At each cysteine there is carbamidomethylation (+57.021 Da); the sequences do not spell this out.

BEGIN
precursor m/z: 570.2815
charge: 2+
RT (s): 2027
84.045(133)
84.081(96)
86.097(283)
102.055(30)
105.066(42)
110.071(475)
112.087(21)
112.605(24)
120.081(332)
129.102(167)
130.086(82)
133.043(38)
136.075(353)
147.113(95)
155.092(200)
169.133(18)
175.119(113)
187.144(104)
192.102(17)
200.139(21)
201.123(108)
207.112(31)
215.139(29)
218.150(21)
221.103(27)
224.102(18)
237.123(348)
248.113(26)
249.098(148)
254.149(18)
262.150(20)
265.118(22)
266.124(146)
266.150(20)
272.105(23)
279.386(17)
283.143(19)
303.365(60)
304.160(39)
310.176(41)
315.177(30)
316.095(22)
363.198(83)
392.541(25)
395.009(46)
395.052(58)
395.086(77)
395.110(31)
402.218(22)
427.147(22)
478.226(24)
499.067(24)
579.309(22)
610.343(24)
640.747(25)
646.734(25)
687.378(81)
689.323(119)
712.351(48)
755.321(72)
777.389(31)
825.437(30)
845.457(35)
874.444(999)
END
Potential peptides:
* HQPLWDSTR - 0.95
Mods: none
Chemical formula: C50H74N16O15
Explained intensity: 43%
Bond coverage: 5 of 8
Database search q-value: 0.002
Neutral mass: 1138.548 Da
Order taken from the database: H1-Q2, L4-W5, S7-T8
Matched peaks:
* 84.045 = Imm-Q-NH3
* 86.097 = Imm-L/I
* 110.071 = Imm-H
* 112.087 = Imm-R-NH3
* 175.119 = y1+
* 248.113 = b2-H2O+
* 249.098 = b2-NH3+
* 266.124 = b2+
* 363.198 = y3+
* 478.226 = y4+
* 777.389 = y6+
* 874.444 = y7+

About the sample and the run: Sampled organism(s): Schistosoma mansoni. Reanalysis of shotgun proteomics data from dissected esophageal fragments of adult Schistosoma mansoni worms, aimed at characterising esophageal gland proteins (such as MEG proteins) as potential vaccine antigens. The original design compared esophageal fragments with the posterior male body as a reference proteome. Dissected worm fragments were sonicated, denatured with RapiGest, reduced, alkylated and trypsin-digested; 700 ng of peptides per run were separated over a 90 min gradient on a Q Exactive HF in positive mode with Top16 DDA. The sample: material: esophageal fragment of adult worm; time: adult, 45 days after mouse infection. Digest: trypsin. MS/MS acquired on Q Exactive HF.